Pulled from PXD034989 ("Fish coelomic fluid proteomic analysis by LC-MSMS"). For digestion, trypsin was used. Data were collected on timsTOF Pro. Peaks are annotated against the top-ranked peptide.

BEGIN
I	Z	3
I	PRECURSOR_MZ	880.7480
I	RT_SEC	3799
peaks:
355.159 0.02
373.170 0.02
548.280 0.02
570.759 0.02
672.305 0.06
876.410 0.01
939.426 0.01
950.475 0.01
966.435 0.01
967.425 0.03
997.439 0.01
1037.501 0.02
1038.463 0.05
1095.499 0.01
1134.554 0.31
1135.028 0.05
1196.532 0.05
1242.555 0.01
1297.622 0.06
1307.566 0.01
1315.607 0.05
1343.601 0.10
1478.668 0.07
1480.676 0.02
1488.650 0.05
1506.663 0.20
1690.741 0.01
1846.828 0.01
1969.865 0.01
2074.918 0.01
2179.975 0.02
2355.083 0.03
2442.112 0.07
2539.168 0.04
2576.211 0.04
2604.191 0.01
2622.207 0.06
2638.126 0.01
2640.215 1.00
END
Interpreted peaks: 548.280 [y4]; 950.475 [y8]; 1037.501 [y9]; 1134.554 [y10]; 1297.622 [y11]; 2355.083 [y21]; 2442.112 [y22]; 2539.168 [y23]; 373.170 [b4]; 967.425 [b9]; 1038.463 [b10]; 1196.532 [b12]; 1343.601 [b13]; 672.305 [b13^2]; 1506.663 [b14]; 1690.741 [b16]; 1846.828 [b18]; 997.439 [b19^2]; 2179.975 [b21]; 355.159 [b4-18]; 1488.650 [b14-18]; 2074.918 [b20-18]; 939.426 [a9]; 1315.607 [a13]; 1478.668 [a14]; 2640.215 [p]
Plausible peptides:
#1 TPSSPVTC(cam)HATGFYPSGVM(ox)VSWQK (99%)
Modified residues: carbamidomethylation on C8 and oxidation on M19
Formula: C117H174N30O36S2
Mass error: +2.8 ppm
Neutral mass: 2639.222 Da